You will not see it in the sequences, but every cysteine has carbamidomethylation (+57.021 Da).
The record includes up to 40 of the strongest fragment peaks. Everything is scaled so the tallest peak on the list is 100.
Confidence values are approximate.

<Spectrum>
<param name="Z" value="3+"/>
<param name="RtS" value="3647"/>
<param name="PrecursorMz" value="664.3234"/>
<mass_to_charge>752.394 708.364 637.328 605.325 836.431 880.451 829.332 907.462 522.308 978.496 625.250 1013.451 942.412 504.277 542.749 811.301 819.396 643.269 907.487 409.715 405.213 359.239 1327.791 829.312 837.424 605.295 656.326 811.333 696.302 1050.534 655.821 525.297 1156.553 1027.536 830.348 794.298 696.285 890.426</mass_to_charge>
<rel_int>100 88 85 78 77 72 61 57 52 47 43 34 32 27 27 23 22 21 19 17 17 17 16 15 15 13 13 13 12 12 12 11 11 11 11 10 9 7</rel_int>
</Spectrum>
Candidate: EAVDNNADLAAAQADYLAR [0.99]
PTMs: none
Monoisotopic mass: 1989.9392 Da
Error: +4.6 ppm
Residues whose order the peaks leave open: E1-N6, A7-D8, L17-R19
Peak identities: 359.239 y3; 522.308 y4; 637.328 y5; 708.364 y6; 836.431 y7; 907.462 y8; 978.496 y9; 643.269 b6; 829.332 b8; 942.412 b9; 1013.451 b10; 819.396 y7-NH3; 409.715 y7-H2O^2+; 890.426 y8-NH3; 625.250 b6-H2O; 696.302 b7-H2O; 811.333 b8-H2O
Probably co-isolated: ATEFQFTVTER (2+), giving 504.277 y4; 605.325 y5; 752.394 y6; 880.451 y7; 1156.553 y9

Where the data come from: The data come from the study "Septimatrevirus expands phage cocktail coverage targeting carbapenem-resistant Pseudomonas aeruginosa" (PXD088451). The peptides result from digestion with trypsin. Acquisition was done on timsTOF HT.